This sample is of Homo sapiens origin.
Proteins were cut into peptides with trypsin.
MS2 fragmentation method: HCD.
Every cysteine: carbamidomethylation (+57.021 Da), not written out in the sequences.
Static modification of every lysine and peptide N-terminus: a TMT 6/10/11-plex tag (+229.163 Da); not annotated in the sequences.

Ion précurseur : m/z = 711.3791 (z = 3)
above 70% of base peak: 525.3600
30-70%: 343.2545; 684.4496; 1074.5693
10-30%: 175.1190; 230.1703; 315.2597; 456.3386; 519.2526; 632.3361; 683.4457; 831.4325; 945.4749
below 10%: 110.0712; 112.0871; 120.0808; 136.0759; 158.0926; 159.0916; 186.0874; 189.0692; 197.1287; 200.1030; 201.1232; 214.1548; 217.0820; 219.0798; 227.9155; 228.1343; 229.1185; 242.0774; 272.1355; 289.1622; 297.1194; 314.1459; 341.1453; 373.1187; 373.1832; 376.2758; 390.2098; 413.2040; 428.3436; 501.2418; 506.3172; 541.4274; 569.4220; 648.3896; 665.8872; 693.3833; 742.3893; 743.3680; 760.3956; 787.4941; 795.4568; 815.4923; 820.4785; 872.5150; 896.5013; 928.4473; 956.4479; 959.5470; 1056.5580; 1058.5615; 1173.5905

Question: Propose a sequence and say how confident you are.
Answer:
1) LLLDMGSDINAQIETNR (0.99)

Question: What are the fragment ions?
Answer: 175.1190 = y1, 289.1622 = y2, 390.2098 = y3, 519.2526 = y4, 632.3361 = y5, 760.3956 = y6, 831.4325 = y7, 945.4749 = y8, 1058.5615 = y9, 1173.5905 = y10, 343.2545 = b1, 456.3386 = b2, 569.4220 = b3, 684.4496 = b4, 815.4923 = b5, 872.5150 = b6, 959.5470 = b7, 1074.5693 = b8, 158.0926 = y1-NH3, 272.1355 = y2-NH3, 373.1832 = y3-NH3, 501.2418 = y4-H2O, 742.3893 = y6-H2O, 743.3680 = y6-NH3, 928.4473 = y8-NH3, 1056.5580 = b8-H2O, 315.2597 = a1, 428.3436 = a2, 541.4274 = a3, 787.4941 = a5, 186.0874 = int. NA, 189.0692 = int. MG, 200.1030 = int. AQ, 201.1232 = int. LD-CO, 228.1343 = int. IN, 229.1185 = int. LD, 314.1459 = int. NAQ, 112.0871 = imm(R-NH3), 230.1703 = cleaved tag

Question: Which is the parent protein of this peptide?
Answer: Ankyrin repeat and KH domain-containing protein 1 (ANKHD1, Q8IWZ3), residues 1208 to 1224 (not unique: other genes encoding it, 1).

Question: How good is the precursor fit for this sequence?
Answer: Calculated m/z: 711.3788; error: +0.4 ppm.

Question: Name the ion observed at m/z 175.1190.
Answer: The identity of the m/z 175.1190 peak is y1: the last residue (R), charge 1+.